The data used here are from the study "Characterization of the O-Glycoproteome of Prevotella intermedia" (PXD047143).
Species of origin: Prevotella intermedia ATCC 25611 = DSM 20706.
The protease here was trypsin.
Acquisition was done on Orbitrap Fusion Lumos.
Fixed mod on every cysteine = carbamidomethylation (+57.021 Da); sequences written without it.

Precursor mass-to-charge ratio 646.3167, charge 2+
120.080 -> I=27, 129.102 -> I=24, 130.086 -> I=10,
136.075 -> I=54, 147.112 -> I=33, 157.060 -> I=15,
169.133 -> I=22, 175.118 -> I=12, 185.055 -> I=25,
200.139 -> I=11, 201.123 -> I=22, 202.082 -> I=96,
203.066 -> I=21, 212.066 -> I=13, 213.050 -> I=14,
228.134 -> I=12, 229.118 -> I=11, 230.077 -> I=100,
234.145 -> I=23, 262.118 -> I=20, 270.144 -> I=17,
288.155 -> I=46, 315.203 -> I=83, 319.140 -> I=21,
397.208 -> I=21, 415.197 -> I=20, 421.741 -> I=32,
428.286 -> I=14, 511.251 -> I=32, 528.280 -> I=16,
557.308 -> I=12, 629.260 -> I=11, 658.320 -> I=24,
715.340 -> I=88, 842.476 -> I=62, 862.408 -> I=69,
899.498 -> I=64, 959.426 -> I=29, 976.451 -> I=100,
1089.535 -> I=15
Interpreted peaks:
230.08 → b2
202.08 → a2
315.20 → y3
899.50 → y8
842.48 → y7
136.08 → imm. Y
147.11 → y1
421.74 → y7++
959.43 → b8-H2O
129.10 → y1-H2O
201.12 → y2-NH3
415.20 → int. PVW[+31.9898]
528.28 → int. PVW[+31.9898]I
213.05 → b2-NH3
428.29 → y4
212.07 → b2-H2O
200.14 → y2-H2O
629.26 → b6-NH3
130.09 → y1-NH3
Top hit: DNYGPVW[+31.9898]IPAK
Confidence: strong, 85%
PTMs: dioxidation on W7
Molecular formula: C60H86N14O18
Calculated mass: 1290.6245 Da
Share of listed intensity explained: 53%
Observed mass: 1290.619 Da